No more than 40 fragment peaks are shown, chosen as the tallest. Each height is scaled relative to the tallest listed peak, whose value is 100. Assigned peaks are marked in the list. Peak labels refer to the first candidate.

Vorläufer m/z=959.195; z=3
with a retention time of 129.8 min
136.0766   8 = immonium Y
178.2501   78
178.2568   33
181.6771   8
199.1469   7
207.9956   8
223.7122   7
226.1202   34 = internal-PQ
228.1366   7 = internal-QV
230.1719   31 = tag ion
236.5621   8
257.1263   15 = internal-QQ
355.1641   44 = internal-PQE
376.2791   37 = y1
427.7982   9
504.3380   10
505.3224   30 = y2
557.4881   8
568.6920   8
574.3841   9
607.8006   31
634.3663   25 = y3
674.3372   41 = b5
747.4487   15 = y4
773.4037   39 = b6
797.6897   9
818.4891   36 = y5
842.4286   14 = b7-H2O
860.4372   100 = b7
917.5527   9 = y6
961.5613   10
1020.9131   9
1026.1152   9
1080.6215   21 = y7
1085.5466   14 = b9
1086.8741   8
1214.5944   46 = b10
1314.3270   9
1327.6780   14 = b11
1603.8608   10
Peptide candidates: {"(+229.16)-SQGGDVSPQEILQQVYVALEEK(+229.16)": "confident"}
PTMs: a TMT 6/10/11-plex tag on the N-terminus and a TMT 6/10/11-plex tag on K22
Elemental formula: C121[13C]8H209N29[15N]2O42
Monoisotopic mass: 2874.5380 Da
Intensity explained: 67%
Protein's organism: Desulfitobacterium hafniense
Measured neutral mass: 2874.563 Da
Order not fixed by the main ion series: S1-D5, P8-Q9, L12-V15

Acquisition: The origin of the sample is Desulfitobacterium hafniense DCB-2. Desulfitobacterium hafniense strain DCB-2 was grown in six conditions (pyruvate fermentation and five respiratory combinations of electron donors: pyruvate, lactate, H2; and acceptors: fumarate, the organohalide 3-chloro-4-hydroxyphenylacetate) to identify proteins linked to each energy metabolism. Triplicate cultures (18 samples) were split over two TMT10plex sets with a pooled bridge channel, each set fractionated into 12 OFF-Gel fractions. Experimental condition: strain: DCB-2; material: cells; extract: OFF-Gel peptide fraction; fraction: 01. Digestion of the proteins employed trypsin. Instrument: Orbitrap Fusion Lumos, HCD.